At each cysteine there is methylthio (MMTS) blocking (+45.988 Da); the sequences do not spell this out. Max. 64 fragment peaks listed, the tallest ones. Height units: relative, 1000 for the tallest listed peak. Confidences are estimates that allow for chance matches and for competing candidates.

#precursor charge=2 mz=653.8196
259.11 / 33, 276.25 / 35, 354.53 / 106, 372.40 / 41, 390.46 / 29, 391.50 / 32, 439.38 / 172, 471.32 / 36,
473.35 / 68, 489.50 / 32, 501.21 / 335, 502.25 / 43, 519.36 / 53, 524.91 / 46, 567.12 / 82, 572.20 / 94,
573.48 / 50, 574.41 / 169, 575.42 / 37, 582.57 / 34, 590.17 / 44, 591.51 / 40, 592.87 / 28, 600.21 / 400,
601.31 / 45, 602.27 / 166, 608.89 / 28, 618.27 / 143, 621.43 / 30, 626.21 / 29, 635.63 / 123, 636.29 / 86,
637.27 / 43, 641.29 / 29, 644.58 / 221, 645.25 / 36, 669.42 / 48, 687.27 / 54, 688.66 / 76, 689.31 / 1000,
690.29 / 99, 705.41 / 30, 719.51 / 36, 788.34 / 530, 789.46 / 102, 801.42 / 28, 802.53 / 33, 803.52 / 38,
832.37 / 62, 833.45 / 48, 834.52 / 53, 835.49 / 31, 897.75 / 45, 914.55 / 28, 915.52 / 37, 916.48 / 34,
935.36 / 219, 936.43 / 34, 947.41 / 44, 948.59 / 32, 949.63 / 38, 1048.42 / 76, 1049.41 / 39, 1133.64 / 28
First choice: EELFVSYYTR, probability 99%
Explained intensity: 64% | Cleavages seen: 7 of 9 | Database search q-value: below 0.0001 | Species: Bemisia tabaci | Observed mass: 1305.625 Da | Residues whose order the peaks leave open: T9-R10
Annotation: y2 at 276.25 | y3 at 439.38 | y4 at 602.27 | y5 at 689.31 | y6 at 788.34 | y7 at 935.36 | y8 at 1048.42 | b4 at 519.36 | b5 at 618.27 | b6 at 705.41 | b4-H2O at 501.21 | b5-H2O at 600.21 | b6-H2O at 687.27 | prec-H2O++ at 644.58 | b4-H2O iso1 at 502.25 | b5-H2O iso1 at 601.31 | y5 iso1 at 690.29 | y6 iso1 at 789.46 | y7 iso1 at 936.43 | y8 iso1 at 1049.41

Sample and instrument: The sample was obtained from Bemisia tabaci. Experimental condition: material: whole adult insects; medium: cotton seedlings. The digest was prepared with trypsin. MS/MS acquired on LTQ Orbitrap Velos. The fragment scans are low resolution (about ±0.5 m/z).